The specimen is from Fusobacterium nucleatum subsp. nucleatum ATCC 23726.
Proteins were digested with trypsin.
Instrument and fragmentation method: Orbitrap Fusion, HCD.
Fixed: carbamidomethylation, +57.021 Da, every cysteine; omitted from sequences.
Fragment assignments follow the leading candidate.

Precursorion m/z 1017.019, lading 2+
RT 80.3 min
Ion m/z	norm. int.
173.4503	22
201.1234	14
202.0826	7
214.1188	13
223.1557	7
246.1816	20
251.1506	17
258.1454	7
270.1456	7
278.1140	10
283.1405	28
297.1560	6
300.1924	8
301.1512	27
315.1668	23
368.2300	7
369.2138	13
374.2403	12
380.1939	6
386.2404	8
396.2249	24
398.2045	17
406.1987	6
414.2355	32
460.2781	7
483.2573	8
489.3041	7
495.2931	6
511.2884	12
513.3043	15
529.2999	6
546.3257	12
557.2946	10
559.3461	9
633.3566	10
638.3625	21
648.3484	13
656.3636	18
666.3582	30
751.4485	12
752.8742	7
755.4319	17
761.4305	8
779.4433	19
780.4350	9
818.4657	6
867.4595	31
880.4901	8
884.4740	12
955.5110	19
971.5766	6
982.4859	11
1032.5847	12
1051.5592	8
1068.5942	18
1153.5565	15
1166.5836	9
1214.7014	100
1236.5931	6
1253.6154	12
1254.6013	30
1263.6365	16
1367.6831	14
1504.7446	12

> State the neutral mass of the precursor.
2032.023 Da, the result of (m/z minus 1.00728) times 2.

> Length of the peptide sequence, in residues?
It has 21 residues.

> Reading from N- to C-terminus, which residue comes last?
It is lysine (K).

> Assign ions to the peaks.
int(SGG) 202.0826, y2 246.1816, b3 258.1454, b4-H2O 297.1560, int(GGSV) 301.1512, b4 315.1668, b5-H2O 398.2045, y5 489.3041, b6-H2O 511.2884, b6 529.2999, y6 546.3257, y7 633.3566, a7 638.3625, b7-H2O 648.3484, b7 666.3582, a8 751.4485, y15^2 752.8742, b8-H2O 761.4305, b8 779.4433, y9 867.4595, b9 880.4901, y10 982.4859, b11 1051.5592, y12 1153.5565, b12 1166.5836, b13-NH3 1236.5931, b13 1253.6154, y13 1254.6013, y14 1367.6831, y15 1504.7446

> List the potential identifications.
SGLGTLHLTGNN[+0.9840]SFSGGSVVK (0.99)

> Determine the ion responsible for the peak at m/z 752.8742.
The peak at m/z 752.8742 belongs to y15^2, i.e. the last 15 residues (HLTGNNSFSGGSVVK), charge 2+.

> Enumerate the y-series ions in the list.
y2, y5, y6, y7, y9, y10, y12, y13, y14 and y15.